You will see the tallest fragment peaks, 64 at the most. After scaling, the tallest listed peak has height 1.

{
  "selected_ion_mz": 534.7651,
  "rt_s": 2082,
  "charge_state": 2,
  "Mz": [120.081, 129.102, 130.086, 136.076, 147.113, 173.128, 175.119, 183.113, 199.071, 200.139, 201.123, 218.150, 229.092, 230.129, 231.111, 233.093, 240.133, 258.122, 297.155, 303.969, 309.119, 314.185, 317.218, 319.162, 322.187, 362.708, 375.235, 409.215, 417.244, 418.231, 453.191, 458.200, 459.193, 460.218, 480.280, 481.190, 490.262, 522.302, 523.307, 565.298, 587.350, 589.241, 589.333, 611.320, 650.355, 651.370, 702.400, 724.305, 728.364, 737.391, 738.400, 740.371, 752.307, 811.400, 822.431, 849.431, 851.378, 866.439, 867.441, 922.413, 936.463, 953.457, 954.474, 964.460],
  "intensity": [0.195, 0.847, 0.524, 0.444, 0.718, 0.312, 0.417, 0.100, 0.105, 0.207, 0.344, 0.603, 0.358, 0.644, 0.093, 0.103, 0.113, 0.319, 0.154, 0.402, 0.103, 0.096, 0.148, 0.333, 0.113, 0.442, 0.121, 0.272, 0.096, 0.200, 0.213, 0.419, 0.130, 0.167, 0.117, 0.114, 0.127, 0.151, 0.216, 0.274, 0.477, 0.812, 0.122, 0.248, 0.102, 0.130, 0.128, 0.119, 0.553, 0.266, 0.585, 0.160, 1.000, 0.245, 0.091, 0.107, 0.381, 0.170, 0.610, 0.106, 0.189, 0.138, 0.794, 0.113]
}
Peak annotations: none made
Likeliest peptide: unidentified
Measured neutral mass: 1067.516 Da

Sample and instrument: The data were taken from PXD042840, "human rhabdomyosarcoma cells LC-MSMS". Source species: Homo sapiens. Sample details: strain: RD cell line; EV-A71 strain H; material: cells; medium: DMEM with 2% FBS; treatment: EV-A71 infection + Pien Tze Huang; dose: 20 µg/mL Pien Tze Huang; MOI 0.01; time: 24 h. The enzyme used for digestion was trypsin. Precursors were fragmented using HCD; instrument: Q Exactive HF.